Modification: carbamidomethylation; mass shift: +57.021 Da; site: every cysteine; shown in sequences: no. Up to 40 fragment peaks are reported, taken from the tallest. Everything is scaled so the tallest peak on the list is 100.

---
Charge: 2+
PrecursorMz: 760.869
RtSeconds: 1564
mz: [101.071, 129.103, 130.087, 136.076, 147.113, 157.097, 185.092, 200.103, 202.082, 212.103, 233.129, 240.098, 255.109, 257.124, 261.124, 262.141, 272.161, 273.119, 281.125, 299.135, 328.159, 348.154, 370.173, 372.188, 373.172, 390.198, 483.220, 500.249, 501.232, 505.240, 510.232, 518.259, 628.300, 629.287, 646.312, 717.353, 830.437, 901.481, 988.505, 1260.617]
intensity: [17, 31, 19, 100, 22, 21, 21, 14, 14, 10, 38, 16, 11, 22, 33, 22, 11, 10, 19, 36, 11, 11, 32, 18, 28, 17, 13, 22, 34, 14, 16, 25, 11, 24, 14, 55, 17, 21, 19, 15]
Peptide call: YPSNASAIAQQQDK
Confidence in the match: very high
Could also be: -
Calculated monoisotopic mass: 1519.7267 Da
Matched intensity: 92%
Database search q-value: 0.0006
Taxon: Drosophila melanogaster
What each peak is: 101.071 (Imm-Q), 129.103 (y1-H2O), 130.087 (y1-NH3), 136.076 (Imm-Y), 147.113 (y1), 157.097 (int. PS-CO), 185.092 (int. PS), 200.103 (int. AQ), 202.082 (int. SN), 233.129 (a2), 255.109 (int. SNA-H2O), 257.124 (int. QQ), 261.124 (b2), 262.141 (y2), 272.161 (int. SAI), 273.119 (int. SNA), 281.125 (int. PSN-H2O), 299.135 (int. PSN), 328.159 (int. AQQ), 348.154 (b3), 370.173 (int. PSNA), 372.188 (y3-H2O), 373.172 (y3-NH3), 390.198 (y3), 500.249 (y4-H2O), 501.232 (y4-NH3), 518.259 (y4), 628.300 (y5-H2O), 629.287 (y5-NH3), 646.312 (y5), 717.353 (y6), 830.437 (y7), 901.481 (y8), 988.505 (y9), 1260.617 (y12)

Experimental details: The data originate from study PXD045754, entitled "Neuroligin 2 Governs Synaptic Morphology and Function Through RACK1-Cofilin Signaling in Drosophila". Species of origin: Drosophila melanogaster. Peptides were generated by digestion with trypsin. Instrument: Q Exactive (fragmentation by HCD).